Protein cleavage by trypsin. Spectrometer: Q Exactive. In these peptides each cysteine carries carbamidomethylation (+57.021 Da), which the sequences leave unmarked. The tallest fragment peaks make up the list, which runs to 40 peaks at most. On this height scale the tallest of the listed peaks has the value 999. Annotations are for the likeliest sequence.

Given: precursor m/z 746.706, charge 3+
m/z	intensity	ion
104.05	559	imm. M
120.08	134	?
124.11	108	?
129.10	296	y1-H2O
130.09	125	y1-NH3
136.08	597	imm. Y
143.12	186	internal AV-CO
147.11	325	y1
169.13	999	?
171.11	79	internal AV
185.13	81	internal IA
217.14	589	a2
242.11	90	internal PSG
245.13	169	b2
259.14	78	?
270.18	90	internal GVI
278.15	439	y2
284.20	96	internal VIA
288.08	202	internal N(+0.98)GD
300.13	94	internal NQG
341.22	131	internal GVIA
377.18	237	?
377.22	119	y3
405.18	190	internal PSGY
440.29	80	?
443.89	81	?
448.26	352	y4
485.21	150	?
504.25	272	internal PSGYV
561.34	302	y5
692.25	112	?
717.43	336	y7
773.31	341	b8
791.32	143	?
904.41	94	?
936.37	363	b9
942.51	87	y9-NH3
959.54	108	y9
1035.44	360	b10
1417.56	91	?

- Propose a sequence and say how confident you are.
  LMN(+0.98)GDPSGYVLMNQGVIAVMK 0.90

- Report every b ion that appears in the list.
  b2, b8, b9 and b10.